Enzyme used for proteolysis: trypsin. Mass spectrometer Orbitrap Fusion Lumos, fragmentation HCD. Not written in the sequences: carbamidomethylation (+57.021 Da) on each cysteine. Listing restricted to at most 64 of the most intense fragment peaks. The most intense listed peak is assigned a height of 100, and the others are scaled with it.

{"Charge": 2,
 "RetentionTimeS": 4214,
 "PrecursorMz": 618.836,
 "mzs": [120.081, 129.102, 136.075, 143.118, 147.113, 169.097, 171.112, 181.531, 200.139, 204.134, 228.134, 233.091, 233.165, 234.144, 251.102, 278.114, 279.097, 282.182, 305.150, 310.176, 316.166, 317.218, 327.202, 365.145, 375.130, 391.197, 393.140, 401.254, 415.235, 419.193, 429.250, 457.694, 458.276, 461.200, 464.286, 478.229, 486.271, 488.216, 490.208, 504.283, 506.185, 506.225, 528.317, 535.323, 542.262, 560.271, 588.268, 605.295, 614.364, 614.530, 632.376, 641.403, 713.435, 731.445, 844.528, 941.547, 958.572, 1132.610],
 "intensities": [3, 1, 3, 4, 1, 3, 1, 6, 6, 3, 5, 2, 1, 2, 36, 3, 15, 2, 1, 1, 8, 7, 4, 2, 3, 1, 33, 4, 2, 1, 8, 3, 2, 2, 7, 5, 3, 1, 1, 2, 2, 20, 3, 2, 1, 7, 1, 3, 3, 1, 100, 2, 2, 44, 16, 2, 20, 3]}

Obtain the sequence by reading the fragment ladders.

The precursor at m/z 618.836, charge 2+, has a neutral mass of 1235.657 Da.

For the y series, read from the C-terminus and start from water plus a proton (19.018):
y1 147.113: +128.095 = K
y2 204.134: +57.021 = G
y3 317.218: +113.084 = L/I
y4 464.286: +147.068 = F
y5 535.323: +71.037 = A
y6 632.376: +97.053 = P
y7 731.445: +99.069 = V
y8 844.528: +113.083 = L/I
y9 958.572: +114.044 = N
Step from the final y ion to the whole peptide (MH+): 278.09 = perhaps D + Y, or F + M, or M + M(+15.99) (order unknown)

b ions: N-terminus first, starting mass one proton (1.007):
b2 279.097: +278.090 = perhaps D + Y, or F + M, or M + M(+15.99) (order unknown)
b3 393.140: +114.043 = N
b4 506.225: +113.085 = L/I
b5 605.295: +99.070 = V

So far the sequence reads {278.090}NLVPAFLGK, with masses in place of the unread parts. Read L as L or I.

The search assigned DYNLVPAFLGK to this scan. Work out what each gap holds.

- DY: calculated 278.090, observed 278.090
Whole peptide: calculated 1235.655 Da, measured 1235.657.

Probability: 99%
Peak annotations: 120.081 [imm F], 129.102 [y1-H2O], 136.075 [imm Y], 143.118 [LG-CO internal], 147.113 [y1], 169.097 [PA internal], 171.112 [LG internal], 200.139 [NL-CO internal], 204.134 [y2], 228.134 [NL internal], 251.102 [a2], 278.114 [YN internal], 279.097 [b2], 316.166 [PAF internal], 317.218 [y3], 327.202 [NLV internal], 365.145 [a3], 375.130 [b3-H2O], 391.197 [YNL internal], 393.140 [b3], 415.235 [VPAF internal], 429.250 [PAFL internal], 464.286 [y4], 478.229 [a4], 486.271 [PAFLG internal], 488.216 [b4-H2O], 506.225 [b4], 535.323 [y5], 588.268 [b5-NH3], 605.295 [b5], 632.376 [y6], 731.445 [y7], 844.528 [y8], 941.547 [y9-NH3], 958.572 [y9]